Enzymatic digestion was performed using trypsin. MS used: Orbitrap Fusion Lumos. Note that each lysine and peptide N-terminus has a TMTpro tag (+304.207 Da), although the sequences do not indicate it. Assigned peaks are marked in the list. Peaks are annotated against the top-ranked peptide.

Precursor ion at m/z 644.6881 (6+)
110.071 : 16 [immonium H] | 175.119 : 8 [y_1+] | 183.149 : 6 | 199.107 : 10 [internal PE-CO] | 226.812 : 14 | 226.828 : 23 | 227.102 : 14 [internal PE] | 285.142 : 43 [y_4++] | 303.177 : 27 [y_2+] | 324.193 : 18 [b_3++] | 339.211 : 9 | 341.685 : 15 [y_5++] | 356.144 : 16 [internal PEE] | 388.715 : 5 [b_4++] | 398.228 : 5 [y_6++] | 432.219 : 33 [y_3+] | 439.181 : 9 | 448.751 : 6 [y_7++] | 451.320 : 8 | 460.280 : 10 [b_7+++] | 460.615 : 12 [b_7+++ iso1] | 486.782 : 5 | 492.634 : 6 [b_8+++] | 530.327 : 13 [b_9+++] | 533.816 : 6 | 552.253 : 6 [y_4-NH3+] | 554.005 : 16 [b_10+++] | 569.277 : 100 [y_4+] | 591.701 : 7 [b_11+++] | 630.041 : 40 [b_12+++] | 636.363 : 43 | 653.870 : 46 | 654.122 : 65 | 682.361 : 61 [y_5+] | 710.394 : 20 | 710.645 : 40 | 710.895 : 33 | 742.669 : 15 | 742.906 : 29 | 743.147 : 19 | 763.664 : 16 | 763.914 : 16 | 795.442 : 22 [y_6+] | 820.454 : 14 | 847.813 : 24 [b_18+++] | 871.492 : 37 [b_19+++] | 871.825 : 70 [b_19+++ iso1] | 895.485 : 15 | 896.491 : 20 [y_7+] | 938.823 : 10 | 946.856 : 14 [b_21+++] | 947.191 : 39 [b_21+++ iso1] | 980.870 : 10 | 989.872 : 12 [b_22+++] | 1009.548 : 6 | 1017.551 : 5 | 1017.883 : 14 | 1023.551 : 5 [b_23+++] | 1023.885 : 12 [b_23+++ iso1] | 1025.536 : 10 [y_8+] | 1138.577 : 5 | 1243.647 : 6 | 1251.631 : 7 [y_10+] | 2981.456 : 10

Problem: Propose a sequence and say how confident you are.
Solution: RADEGKLPLALDSRPPSEAPEETLLHEQR (confidence 99%)

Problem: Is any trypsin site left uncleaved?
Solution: 2 (after R1 and K6).